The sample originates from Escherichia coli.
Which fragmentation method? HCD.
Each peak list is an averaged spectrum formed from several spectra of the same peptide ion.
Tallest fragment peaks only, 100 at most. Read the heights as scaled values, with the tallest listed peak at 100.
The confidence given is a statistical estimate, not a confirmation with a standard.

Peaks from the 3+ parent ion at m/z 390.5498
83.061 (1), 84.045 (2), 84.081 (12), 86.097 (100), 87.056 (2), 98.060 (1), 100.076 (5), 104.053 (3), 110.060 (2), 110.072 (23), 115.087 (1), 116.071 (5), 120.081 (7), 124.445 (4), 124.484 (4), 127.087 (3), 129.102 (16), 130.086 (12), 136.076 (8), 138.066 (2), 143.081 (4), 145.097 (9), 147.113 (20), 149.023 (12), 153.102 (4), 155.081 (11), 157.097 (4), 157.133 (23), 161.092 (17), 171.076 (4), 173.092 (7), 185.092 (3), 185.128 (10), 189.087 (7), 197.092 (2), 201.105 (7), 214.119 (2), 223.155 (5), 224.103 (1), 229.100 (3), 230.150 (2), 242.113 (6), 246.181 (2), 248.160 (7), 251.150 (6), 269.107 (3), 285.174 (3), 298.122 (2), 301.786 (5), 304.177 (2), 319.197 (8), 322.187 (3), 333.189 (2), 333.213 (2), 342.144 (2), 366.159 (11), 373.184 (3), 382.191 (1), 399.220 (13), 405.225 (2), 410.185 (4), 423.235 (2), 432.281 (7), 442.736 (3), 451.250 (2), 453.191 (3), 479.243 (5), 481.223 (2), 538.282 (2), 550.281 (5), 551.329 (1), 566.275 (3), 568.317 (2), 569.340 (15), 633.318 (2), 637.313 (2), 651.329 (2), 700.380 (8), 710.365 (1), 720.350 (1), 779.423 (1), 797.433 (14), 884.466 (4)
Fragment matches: 86.097 = imm. L/I; 157.133 = a2; 110.072 = imm. H; 147.113 = y1; 161.092 = internal TS-28; 129.102 = y1-18; 569.340 = y5; 797.433 = y7; 399.220 = y7^2; 84.081 = imm. K-17; 130.086 = y1-17; 155.081 = internal AT-18; 366.159 = internal PMH; 185.128 = b2; 145.097 = internal AT-28; 700.380 = y6; 319.197 = y3; 248.160 = y2; 432.281 = y4; 201.105 = internal PM-28; 189.087 = internal TS; 173.092 = internal AT; 251.150 = internal HI; 116.071 = y2-17^2; 479.243 = internal PMHI; 550.281 = internal PMHIA; 223.155 = internal HI-28; 884.466 = y8; 171.076 = internal TS-18; 157.097 = internal SP-28; 453.191 = internal SPMH; 269.107 = internal MH; 442.736 = y8^2; 104.053 = imm. M; 285.174 = y5^2; 322.187 = internal HIA; 185.092 = internal SP; 229.100 = internal PM; 651.329 = internal PMHIAT; 230.150 = y2-18; 423.235 = internal HIAT; 720.350 = b7-18; 551.329 = y5-18; 382.191 = internal MHI; 779.423 = y7-18
ID: IATSPMHIATK
Confidence in the match: secure
Theoretical neutral mass: 1168.6274 Da
Bonds covered: 9 of 10
Taxon: Escherichia coli
Order taken from the database: I1-A2